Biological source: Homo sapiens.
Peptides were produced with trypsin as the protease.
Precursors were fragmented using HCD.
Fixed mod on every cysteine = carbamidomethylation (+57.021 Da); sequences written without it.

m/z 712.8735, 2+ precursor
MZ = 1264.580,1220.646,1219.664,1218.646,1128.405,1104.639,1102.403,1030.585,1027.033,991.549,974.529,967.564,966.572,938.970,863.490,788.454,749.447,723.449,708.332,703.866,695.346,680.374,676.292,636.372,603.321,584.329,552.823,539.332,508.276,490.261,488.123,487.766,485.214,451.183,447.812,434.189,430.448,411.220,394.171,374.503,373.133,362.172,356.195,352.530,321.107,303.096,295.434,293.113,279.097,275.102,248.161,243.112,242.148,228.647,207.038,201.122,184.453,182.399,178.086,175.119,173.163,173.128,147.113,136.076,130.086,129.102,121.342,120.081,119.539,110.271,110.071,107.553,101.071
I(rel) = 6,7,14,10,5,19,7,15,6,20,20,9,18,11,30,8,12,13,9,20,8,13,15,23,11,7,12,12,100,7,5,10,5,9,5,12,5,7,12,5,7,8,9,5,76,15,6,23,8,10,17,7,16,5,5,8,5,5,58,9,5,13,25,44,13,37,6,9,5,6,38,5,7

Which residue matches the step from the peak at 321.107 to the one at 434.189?
Taking the difference yields 113.082, in agreement with leucine or isoleucine (L/I), residue mass 113.084.

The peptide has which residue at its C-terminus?
K, that is, lysine.

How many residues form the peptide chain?
Residues: 11.

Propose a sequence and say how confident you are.
(ac)-YDLQNLKPYTK
Confidence in the match: 99%
Other contenders: none found

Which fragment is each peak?
y4 = 508.276; b2 = 321.107; a1 = 178.086; imm. Y = 136.076; y1-H2O = 129.102; y7 = 863.490; y1 = 147.113; a2 = 293.113; y5 = 636.372; y8-NH3 = 974.529; y8 = 991.549; precursor-H2O++ = 703.866; y9 = 1104.639; y2 = 248.161; internal-LQ = 242.148; b2-H2O = 303.096; b5 = 676.292; y10 = 1219.664; y1-NH3 = 130.086; y9++ = 552.823; y6 = 749.447; b3 = 434.189; y8-NH3++ = 487.766; internal-PYT = 362.172; y3 = 411.220; y4-H2O = 490.261; imm. Q = 101.071

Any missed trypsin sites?
Zero.

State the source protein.
Receptor-type tyrosine-protein phosphatase C (PTPRC, P08575), residues 444 to 454.

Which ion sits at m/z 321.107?
m/z 321.107 is labelled b2, which refers to the first 2 residues (YD), charge 1+.

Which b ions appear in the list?
b2, b3 and b5.